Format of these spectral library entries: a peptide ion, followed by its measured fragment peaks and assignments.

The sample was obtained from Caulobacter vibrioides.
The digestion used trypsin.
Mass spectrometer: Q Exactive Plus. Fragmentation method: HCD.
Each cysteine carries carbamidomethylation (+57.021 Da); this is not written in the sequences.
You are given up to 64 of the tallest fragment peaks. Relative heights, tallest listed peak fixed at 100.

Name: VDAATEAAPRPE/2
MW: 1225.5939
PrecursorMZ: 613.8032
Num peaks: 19
129.102 51
175.119 14
187.071 16 internal DA
215.103 70 b(2)
226.119 14
231.097 13 internal TE
286.139 90 b(3)
357.068 17
358.064 28
481.240 15 y(4)-NH3
498.268 81 y(4)
541.334 14
569.302 60 y(5)
640.338 69 y(6)
769.378 69 y(7)
870.434 100 y(8)
871.426 22
941.449 23
1012.489 17 y(10)
Assignment confidence: confident

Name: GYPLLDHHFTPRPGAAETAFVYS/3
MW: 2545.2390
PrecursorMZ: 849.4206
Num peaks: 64
183.149 4 internal PL-CO
193.097 18 a(2)
211.144 4 internal PL
219.149 4 internal FV-CO
221.092 5 b(2)
224.092 5
235.144 17 internal VY-CO
247.145 4 internal FV
251.102 13 y(2)-H2O
252.086 7
263.139 11 internal VY
269.113 69 y(2)
318.145 6 b(3)
350.169 4 y(3)-H2O
431.231 4 b(4)
439.254 13 internal PLLD
544.311 4 b(5)
574.960 11
580.965 6
598.640 4
648.323 12
654.326 9
687.340 5 y(6)
760.873 7
768.399 4 a(7)
796.398 11 b(7)
820.413 4
861.938 9
870.940 4
897.455 5
905.450 4
906.463 18
930.461 11 b(17)++
933.457 9 b(8)
958.965 4
965.999 5
966.505 6
971.497 4
971.980 24 b(18)-H2O++
979.995 19
994.491 8
998.501 5
1002.507 16
1007.499 16 b(19)-H2O++
1015.541 4
1016.056 4
1016.506 80 b(19)++
1029.530 10
1067.028 4
1076.042 33
1080.529 8 b(9)
1081.532 17 b(20)-NH3++
1090.039 100 b(20)++
1099.554 7
1118.064 4
1125.576 17
1130.580 5
1139.572 40 b(21)++
1163.576 5 y(21)++
1181.572 6 b(10)
1246.623 6
1345.677 4
1383.683 5
1482.765 4
Assignment confidence: confident

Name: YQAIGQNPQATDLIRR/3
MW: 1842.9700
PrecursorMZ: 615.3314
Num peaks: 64
129.102 5
136.076 100 imm. Y
143.082 1
147.044 5
147.113 1
157.134 4 internal AI-CO
175.119 21 y(1)
181.061 2
181.097 46
183.150 1
185.129 4 internal AI
186.088 4 internal GQ
189.087 1 internal TD-CO
198.124 1 internal PQ-CO
200.102 2 internal QA
202.087 4
217.081 2 internal TD
226.119 9 internal PQ
249.160 6
258.076 5
264.134 2 a(2)
274.187 4
275.103 11 b(2)-NH3
292.129 40 b(2)
300.130 1 internal GQN
313.186 1 internal QAI
346.139 2 b(3)-NH3
363.166 18 b(3)
370.210 1 internal QAIG
513.226 3 internal PQATD
515.272 1
526.797 2 y(9)-NH3++
535.311 15 y(9)++
554.970 6
557.389 11 y(4)
592.329 8 y(10)++
601.369 4
603.985 2
647.849 1 y(11)-NH3++
656.360 4 y(11)++
668.371 1
669.374 2
670.368 1
676.864 2
684.870 54 y(12)++
741.413 33 y(13)++
756.435 1 y(6)-NH3
757.455 2
768.417 7 y(14)-NH3++
776.931 100 y(14)++
804.420 10
805.435 4
827.471 2 y(7)-NH3
832.448 14 y(15)-NH3++
832.947 18 y(15)-NH3++ M+1
840.956 5 y(15)++
913.506 1
954.457 6
1009.556 1
1014.509 1
1052.588 6 y(9)-NH3
1053.578 2
1069.618 2 y(9)
1378.732 1
Assignment confidence: confident